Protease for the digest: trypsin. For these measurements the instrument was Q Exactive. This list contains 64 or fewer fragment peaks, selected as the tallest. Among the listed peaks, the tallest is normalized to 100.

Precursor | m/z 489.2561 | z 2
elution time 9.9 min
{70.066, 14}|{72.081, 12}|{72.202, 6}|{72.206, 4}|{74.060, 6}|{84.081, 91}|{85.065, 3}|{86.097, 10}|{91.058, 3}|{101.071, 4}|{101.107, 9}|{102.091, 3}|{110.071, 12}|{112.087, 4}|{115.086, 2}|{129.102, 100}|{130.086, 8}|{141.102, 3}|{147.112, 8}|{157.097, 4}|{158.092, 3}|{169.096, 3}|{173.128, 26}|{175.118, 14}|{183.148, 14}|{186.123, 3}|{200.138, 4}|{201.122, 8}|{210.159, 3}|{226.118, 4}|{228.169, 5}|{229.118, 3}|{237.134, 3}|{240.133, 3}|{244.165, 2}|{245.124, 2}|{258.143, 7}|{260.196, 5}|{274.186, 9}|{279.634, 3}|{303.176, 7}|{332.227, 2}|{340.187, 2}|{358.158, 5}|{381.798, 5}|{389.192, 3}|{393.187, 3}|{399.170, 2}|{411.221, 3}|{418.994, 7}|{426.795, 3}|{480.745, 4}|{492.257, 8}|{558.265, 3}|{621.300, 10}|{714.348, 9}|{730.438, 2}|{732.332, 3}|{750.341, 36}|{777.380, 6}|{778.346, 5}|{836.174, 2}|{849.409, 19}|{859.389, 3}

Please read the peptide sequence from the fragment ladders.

A neutral mass of 976.498 Da follows from the precursor at m/z 489.2561 with charge 2+.

The y series goes from the C-terminus, and its starting value is water plus a proton (19.018):
y1 175.118: +156.100 = R
y3 393.187: +218.069 = a mass that would fit A + M(+15.99), or M + S
y4 492.257: +99.070 = V
y5 621.300: +129.043 = E
y6 750.341: +129.041 = E
y7 849.409: +99.068 = V
From the last y ion to the whole peptide (MH+): 128.10 = K

What the steps support is KVEEV[218.069]R; they leave the rest open.

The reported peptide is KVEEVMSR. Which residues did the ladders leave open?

218.069 = MS (calculated 218.073)
Whole peptide: calculated 976.501 Da, measured 976.498.

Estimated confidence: confident
Peak annotations:
84.081,immonium K-NH3
750.341,y6
849.409,y7
175.118,y1
72.081,immonium V
621.300,y5
101.107,a1
492.257,y4
358.158,internal-VEE
228.169,b2
112.087,immonium R-NH3
480.745,precursor-NH3^2
210.159,b2-H2O
393.187,y3
732.332,y6-H2O
158.092,y1-NH3
340.187,b3-NH3
245.124,y2-NH3